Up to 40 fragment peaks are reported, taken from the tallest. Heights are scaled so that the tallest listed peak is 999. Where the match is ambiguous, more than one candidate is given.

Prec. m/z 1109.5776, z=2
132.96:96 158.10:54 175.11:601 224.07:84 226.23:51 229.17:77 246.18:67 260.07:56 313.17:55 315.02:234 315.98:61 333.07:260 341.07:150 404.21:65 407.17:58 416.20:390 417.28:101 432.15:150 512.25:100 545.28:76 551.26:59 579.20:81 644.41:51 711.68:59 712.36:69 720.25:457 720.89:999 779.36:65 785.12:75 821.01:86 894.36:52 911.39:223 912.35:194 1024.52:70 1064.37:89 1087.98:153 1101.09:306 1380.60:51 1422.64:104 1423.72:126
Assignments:
175.11: y1 +R
246.18: y2 +A
416.20: y4 +AV
545.28: y5 +E
644.41: y6 +V
911.39: y9 +PAV
720.89: y13(2+)
785.12: y14(2+) +E
333.07: b3 +ATC[Carbamidomethyl]
432.15: b4 +V
579.20: b5 +F
779.36: b7 +AE
158.10: y1-17
229.17: y2-17
1422.64: y13-17
315.02: b3-18
404.21: a4
551.26: a5
417.28: y4 isotope
Best candidate: ATC[Carbamidomethyl]VFAEPQFRPAVVEAVAR
Assignment confidence: 99%
PTMs: carbamidomethylation on C3 | Formula: C99H156N28O28S | Calculated mass: 2217.1365 Da | Precursor mass error: +1.9 ppm | Matched intensity: 61% | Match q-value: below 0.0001 | Observed mass: 2217.141 Da | Residues the ladder does not order: A1-C3, P8-R11, P12-V14, A17-V18

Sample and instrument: The sample is from Salmonella phage SPN3US. The sample: material: cells; medium: M9CA medium with glucose. Digestion enzyme: trypsin. The spectra were recorded on Orbitrap Fusion Lumos. Fragment masses are of low resolution, good to about 0.5 m/z.